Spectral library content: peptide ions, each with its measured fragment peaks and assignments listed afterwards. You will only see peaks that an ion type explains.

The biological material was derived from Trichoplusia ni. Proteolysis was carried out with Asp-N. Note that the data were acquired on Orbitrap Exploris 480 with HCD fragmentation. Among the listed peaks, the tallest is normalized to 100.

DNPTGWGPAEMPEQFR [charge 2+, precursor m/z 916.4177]
{120.081, 8} "immonium F"|{159.092, 8} "immonium W"|{230.078, 14} "b2"|{238.119, 8} "internal PTG-H2O"|{256.130, 11} "internal PTG"|{467.189, 10} "b5-H2O"|{485.199, 7} "b5"|{499.232, 7} "internal PTGWG"|
{659.322, 9} "y5-NH3"|{676.343, 40} "y5"|{728.303, 9} "b7"|{801.877, 8} "y14²⁺"|{802.380, 16} "y14²⁺+i"|{807.383, 28} "y6"|{936.416, 7} "y7"|{1104.516, 72} "y9"|
{1161.537, 100} "y10"|{1347.610, 23} "y11"|{1404.635, 32} "y12"|{1505.678, 9} "y13"
Chance of being right: 90%

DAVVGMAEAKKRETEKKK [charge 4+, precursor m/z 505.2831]
{129.102, 72} "y1-H2O"|{130.086, 8} "y1-NH3"|{147.113, 9} "y1"|{157.097, 9} "internal VG"|{159.077, 76} "a2"|{161.075, 9} "internal GM-CO"|{171.149, 42} "internal VV-CO"|{187.072, 68} "b2"|
{189.070, 10} "internal GM"|{199.145, 10} "internal VV"|{257.198, 10} "y2-H2O"|{275.209, 7} "y2"|{286.140, 28} "b3"|{403.303, 6} "y3"|{482.620, 7} "y12³⁺"|{526.300, 16} "y13³⁺"|
{545.307, 58} "y14³⁺"|{578.329, 49} "y15³⁺"|{623.385, 13} "y10²⁺"|{687.909, 22} "y11²⁺"|{723.427, 45} "y12²⁺"|{788.946, 17} "y13²⁺"|{808.452, 8} "y14-H2O²⁺"|{808.952, 10} "y14-H2O²⁺+i"|
{817.457, 100} "y14²⁺"|{866.988, 6} "y15²⁺"
Chance of being right: 99%